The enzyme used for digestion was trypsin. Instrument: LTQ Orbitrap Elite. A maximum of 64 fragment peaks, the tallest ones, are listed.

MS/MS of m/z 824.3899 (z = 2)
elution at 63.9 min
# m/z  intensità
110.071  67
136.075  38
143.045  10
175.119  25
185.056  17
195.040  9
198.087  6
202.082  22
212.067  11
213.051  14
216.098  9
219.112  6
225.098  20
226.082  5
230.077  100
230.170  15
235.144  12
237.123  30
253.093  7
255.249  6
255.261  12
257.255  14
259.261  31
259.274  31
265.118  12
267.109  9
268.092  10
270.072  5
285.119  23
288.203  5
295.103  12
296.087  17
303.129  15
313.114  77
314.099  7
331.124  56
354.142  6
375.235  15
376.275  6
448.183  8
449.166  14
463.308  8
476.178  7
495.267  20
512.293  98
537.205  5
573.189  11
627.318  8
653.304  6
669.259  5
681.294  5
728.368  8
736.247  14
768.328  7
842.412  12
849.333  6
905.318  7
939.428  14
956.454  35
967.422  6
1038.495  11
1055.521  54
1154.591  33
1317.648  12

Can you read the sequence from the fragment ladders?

The precursor is at m/z 824.3899, its charge is 2+, and its neutral mass is 1646.765 Da.

Reading the y ions from the C-terminus, with water plus a proton (19.018) as the start:
y1 175.119: +156.101 = R
y2 288.203: +113.084 = L/I
y3 375.235: +87.032 = S
y4 512.293: +137.058 = H
y5 627.318: +115.025 = D
y6 728.368: +101.050 = T
y7 842.412: +114.044 = N
y8 956.454: +114.042 = N
y9 1055.521: +99.067 = V
y10 1154.591: +99.070 = V
y11 1317.648: +163.057 = Y
Gap between the last y ion and the whole peptide (MH+): 330.12 = a gap that this step does not resolve

We read the b series from the N-terminus, starting from a proton (1.007):
b2 230.077: +229.070 = a gap, perhaps D + N
b3 331.124: +101.047 = T

Combined: (229.070 Da)TYVVNNTDHSLR. These steps give only the mass of each gap. Leu and Ile weigh the same, so both are written L.

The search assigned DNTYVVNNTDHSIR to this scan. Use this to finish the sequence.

Gap 229.070 -> DN (229.070)
Total: 1646.765 Da calculated, 1646.765 Da from the precursor.

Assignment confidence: 99%
Fragment matches: 175.119: y1 | 288.203: y2 | 375.235: y3 | 512.293: y4 | 627.318: y5 | 728.368: y6 | 842.412: y7 | 956.454: y8 | 1055.521: y9 | 1154.591: y10 | 1317.648: y11 | 230.077: b2 | 331.124: b3 | 495.267: y4-NH3 | 939.428: y8-NH3 | 1038.495: y9-NH3 | 212.067: b2-H2O | 213.051: b2-NH3 | 313.114: b3-H2O | 314.099: b3-NH3 | 476.178: b4-H2O | 202.082: a2 | 303.129: a3 | 198.087: internal-NT-H2O | 216.098: internal-NT | 225.098: internal-HS | 237.123: internal-TY-CO | 253.093: internal-DH | 265.118: internal-TY | 354.142: internal-TDH | 110.071: Imm-H | 136.075: Imm-Y